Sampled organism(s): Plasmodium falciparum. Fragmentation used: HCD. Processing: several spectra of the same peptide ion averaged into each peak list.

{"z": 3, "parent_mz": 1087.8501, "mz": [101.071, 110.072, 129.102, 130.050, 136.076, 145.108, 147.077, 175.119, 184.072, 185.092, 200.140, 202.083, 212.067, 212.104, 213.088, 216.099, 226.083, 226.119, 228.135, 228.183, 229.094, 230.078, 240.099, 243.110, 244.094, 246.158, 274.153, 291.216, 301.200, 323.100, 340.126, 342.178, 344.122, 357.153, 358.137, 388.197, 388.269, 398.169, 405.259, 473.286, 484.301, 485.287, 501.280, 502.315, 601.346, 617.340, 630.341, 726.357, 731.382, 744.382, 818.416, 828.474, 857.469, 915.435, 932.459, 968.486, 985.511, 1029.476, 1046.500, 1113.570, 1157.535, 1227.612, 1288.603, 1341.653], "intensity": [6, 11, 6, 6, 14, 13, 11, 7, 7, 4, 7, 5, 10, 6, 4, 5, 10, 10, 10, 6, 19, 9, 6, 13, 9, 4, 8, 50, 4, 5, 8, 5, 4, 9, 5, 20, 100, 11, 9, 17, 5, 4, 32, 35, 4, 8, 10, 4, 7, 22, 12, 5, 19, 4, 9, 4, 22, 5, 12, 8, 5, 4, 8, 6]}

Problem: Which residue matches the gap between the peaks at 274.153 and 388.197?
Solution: The distance between the peaks is 114.044, which fits the residue mass of asparagine (N), 114.043.

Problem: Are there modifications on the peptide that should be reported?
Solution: Yep: an iTRAQ 4-plex tag on the N-terminus and an iTRAQ 4-plex tag on K25.

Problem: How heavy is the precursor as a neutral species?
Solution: In daltons, 3260.528, from (m/z − 1.00728) × 3.

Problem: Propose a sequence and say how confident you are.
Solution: [iTRAQ4plex]-ENIQNIEQNNINNQYNQNNSNDNPK[iTRAQ4plex], confident, 99%

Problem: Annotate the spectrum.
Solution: y2 at 388.269, y1 at 291.216, y3 at 502.315, b3 at 501.280, b7 at 985.511, b2 at 388.197, internal NN at 229.094, a3 at 473.286, imm Y at 136.076, whole tag at 145.108, internal QN at 243.110, y8 at 1046.500, y6 at 818.416, internal NI at 228.135, internal ND at 230.078, y7 at 932.459, internal QNN at 357.153, b8 at 1113.570, y4 at 617.340, b1 at 274.153, y10 at 1288.603, y5 at 731.382, internal NS-18 at 184.072, internal NI-28 at 200.140, internal NP at 212.104, b10 at 1341.653, imm Q at 101.071, y8-17 at 1029.476, internal NNI at 342.178, y3-18 at 484.301, internal NS at 202.083, y9-17 at 1157.535, b7-17 at 968.486, y7-17 at 915.435, y3-17 at 485.287, b9 at 1227.612, internal NDN at 344.122, a1 at 246.158

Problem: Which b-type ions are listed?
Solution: b1, b2, b3, b7, b8, b9 and b10.